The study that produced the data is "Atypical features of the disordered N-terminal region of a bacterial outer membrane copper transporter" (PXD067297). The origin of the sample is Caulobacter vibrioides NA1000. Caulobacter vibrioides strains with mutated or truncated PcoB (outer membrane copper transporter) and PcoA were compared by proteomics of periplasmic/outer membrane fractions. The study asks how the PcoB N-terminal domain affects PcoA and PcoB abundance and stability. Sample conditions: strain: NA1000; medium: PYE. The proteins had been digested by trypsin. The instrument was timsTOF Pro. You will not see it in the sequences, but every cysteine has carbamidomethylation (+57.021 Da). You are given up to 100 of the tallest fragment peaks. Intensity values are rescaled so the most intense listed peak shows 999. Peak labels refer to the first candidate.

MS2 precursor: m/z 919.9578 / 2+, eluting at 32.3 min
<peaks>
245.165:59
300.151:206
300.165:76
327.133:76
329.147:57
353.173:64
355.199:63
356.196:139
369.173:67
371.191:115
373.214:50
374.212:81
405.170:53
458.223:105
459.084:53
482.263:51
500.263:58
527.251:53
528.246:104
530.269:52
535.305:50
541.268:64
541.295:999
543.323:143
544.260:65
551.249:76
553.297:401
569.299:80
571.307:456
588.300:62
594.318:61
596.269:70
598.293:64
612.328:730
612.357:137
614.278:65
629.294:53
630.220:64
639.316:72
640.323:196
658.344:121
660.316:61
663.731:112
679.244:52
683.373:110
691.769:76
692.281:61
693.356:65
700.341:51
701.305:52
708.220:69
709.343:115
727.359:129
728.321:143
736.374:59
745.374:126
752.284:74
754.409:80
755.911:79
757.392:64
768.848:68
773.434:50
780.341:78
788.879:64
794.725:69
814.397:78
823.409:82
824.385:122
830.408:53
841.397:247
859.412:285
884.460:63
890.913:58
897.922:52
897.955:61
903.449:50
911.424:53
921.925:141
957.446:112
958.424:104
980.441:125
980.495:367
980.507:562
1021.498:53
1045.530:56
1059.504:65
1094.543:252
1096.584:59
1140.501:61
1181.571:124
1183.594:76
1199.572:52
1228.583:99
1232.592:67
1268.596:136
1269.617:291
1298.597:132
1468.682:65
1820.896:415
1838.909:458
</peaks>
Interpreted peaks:
ion	m/z
y3	373.214
y5	541.295
y6	612.328
y7	683.373
y8	754.409
y10	980.507
y11	1094.543
y12	1181.571
y13	1268.596
b3	300.151
b4	371.191
b5	458.223
b6	571.307
b7	658.344
b8	745.374
b9	859.412
b14	1298.597
y3-H2O	355.199
y6-H2O	594.318
b6-H2O	553.297
b7-H2O	640.323
b8-H2O	727.359
b9-H2O	841.397
prec	1838.909
int. PEAA	369.173
Interpretation: DALASLSSNPEAAAPAEPK
Match probability: 0.99
PTMs: none; Formula: C78H127N21O30; Theoretical neutral mass: 1837.9058 Da; Bonds covered: 12 of 18; Protein: Small ribosomal subunit protein uS9 (rpsI, B8H554); Position in protein: 8-26; Organism: Caulobacter vibrioides; Neutral mass: 1837.901 Da